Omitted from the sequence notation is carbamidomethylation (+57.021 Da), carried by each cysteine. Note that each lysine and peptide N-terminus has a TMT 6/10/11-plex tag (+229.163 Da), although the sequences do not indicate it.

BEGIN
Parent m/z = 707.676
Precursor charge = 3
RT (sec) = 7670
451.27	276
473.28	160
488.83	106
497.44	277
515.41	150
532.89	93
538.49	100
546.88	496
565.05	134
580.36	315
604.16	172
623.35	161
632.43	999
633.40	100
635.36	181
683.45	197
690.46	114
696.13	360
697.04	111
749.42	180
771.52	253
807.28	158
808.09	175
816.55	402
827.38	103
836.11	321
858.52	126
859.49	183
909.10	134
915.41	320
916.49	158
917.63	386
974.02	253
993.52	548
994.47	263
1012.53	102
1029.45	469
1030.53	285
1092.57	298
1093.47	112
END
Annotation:
* 632.43 = b9²⁺
* 993.52 = b6
* 546.88 = b7²⁺
* 1029.45 = y8
* 917.63 = b13²⁺
* 836.11 = b12²⁺
* 915.41 = y7
* 580.36 = y4
* 1092.57 = b7
* 1030.53 = y8+i
* 451.27 = y3
* 994.47 = b6+i
* 771.52 = b11²⁺
* 974.02 = b14²⁺
* 635.36 = b3
* 749.42 = b4
* 623.35 = b9-H2O²⁺
* 916.49 = y7+i
* 515.41 = y8²⁺
* 565.05 = y9²⁺
* 858.52 = y6
* 1093.47 = b7+i
Matches:
1. EYLNEDVNGFMEYLR, confident
Calculated mass: 2120.0087 Da
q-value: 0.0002
From protein: Zinc finger CCHC domain-containing protein 9 (ZCCHC9, Q8N567)
Position in protein: 66-80
Protein's organism: Homo sapiens
Order not fixed by the main ion series: E1-L3, E5-D6, F10-M11

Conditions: The origin of the sample is Homo sapiens. Conditions of this sample: fraction: 2. The peptides result from digestion with trypsin. Mass spectrometer Orbitrap Fusion Lumos, fragmentation CID. Low-resolution MS/MS; allow 0.5 m/z on fragment masses.